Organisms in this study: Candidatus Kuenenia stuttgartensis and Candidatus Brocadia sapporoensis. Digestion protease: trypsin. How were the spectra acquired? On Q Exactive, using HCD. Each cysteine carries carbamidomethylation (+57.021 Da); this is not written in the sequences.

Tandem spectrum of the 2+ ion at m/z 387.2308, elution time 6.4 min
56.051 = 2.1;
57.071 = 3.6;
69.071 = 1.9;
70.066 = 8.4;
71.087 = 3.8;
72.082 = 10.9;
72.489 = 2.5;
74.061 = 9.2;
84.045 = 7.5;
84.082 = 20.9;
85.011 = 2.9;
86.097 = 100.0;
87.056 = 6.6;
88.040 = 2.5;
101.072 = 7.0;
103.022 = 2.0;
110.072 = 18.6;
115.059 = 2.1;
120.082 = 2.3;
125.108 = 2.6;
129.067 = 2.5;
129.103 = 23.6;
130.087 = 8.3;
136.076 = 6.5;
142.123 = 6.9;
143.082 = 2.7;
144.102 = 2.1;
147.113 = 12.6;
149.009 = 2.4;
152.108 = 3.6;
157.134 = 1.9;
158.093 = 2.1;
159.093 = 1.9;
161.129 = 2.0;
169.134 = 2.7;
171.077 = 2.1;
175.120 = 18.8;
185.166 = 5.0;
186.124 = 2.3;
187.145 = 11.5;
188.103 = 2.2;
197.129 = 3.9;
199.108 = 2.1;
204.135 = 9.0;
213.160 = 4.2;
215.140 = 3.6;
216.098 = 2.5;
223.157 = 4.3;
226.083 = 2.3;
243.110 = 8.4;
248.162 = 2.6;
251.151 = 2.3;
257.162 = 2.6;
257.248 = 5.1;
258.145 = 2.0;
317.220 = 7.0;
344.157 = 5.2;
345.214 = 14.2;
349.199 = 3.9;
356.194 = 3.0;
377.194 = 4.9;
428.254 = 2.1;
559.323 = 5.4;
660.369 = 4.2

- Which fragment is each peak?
  147.113 (y1) | 204.135 (y2) | 317.220 (y3) | 559.323 (y5) | 660.369 (y6) | 215.140 (b2) | 129.103 (y1-H2O) | 130.087 (y1-NH3) | 186.124 (y2-H2O) | 428.254 (y4-NH3) | 197.129 (b2-H2O) | 187.145 (a2) | 344.157 (internal TNQ) | 356.194 (internal NQL) | 74.061 (T immonium) | 84.045 (Q-NH3 immonium) | 84.082 (K-NH3 immonium) | 86.097 (L/I immonium) | 87.056 (N immonium) | 101.072 (Q immonium)

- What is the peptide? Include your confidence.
  LTNQLGK
Probability correct: 95%